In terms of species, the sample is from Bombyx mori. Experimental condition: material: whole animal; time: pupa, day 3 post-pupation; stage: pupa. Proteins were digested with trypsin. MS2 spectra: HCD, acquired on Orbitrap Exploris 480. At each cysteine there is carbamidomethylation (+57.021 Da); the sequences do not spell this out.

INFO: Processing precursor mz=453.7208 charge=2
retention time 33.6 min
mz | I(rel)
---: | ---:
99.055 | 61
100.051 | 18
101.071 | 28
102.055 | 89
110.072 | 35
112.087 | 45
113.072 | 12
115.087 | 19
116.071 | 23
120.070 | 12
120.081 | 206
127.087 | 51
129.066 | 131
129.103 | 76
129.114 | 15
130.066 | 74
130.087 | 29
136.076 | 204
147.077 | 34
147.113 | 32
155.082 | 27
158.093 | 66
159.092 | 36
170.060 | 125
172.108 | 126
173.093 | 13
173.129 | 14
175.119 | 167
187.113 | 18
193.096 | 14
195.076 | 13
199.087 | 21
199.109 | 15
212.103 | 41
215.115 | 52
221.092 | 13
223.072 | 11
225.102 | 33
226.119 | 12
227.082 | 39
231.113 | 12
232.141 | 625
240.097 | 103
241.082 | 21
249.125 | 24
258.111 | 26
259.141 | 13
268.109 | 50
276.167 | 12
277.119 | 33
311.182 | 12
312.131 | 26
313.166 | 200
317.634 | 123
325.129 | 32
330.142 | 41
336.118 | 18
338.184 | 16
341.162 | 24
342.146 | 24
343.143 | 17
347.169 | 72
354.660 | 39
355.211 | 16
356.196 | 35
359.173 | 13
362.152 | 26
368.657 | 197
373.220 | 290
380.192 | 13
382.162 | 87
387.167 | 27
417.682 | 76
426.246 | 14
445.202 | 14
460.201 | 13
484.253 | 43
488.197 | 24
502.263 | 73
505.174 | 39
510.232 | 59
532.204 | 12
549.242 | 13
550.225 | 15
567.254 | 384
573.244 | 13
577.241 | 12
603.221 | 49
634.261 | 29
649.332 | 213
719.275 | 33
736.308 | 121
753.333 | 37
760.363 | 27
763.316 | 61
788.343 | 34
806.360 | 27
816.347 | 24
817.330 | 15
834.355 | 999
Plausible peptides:
1. EQFEPTR 99%
Formula: C39H59N11O14 | Precursor mass error: +3.0 ppm | Intensity explained: 23% | Cleavages seen: 5 of 6 | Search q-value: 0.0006 | Precursor neutral mass: 905.427 Da | Residues the ladder does not order: E1-Q2
Matched peaks: 101.071 = immonium Q; 102.055 = a1; 112.087 = immonium R-NH3; 120.081 = immonium F; 129.114 = immonium R; 158.093 = y1-NH3; 175.119 = y1; 240.097 = b2-H2O; 241.082 = b2-NH3; 258.111 = b2; 259.141 = y2-NH3; 276.167 = y2; 355.211 = y3-H2O; 356.196 = y3-NH3; 373.220 = y3; 380.192 = y6-H2O 2+; 387.167 = b3-H2O; 445.202 = p-NH3 2+; 484.253 = y4-H2O; 502.263 = y4; 649.332 = y5; 760.363 = y6-NH3